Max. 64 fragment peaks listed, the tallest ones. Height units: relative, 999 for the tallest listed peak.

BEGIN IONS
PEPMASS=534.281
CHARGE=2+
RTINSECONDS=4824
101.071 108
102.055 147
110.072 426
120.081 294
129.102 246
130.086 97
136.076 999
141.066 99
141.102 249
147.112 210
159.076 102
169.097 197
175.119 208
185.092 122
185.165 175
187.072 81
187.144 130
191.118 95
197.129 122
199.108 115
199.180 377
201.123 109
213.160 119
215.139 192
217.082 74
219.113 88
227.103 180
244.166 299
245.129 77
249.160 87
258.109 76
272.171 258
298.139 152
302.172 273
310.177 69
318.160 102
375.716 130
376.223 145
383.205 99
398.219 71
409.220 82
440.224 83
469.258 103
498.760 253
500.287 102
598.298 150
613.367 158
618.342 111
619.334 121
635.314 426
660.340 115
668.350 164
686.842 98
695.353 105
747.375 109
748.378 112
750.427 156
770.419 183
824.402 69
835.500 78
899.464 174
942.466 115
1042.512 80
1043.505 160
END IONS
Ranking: {"APEALFHPSV": "tentative, 55%", "another sequence or form": "tentative, 45%"}
Observed mass: 1066.547 Da
Matched peaks: [(302.172, "y3"), (770.419, "y7"), (899.464, "y8"), (498.760, "y9²⁺"), (169.097, "b2"), (298.139, "b3"), (748.378, "b7-H2O"), (141.102, "a2"), (398.219, "int LFH"), (469.258, "int ALFH"), (695.353, "int PEALFH"), (102.055, "immonium E"), (110.072, "immonium H"), (120.081, "immonium F")]

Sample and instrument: The proteins underwent trypsin digestion. Fragmentation: HCD.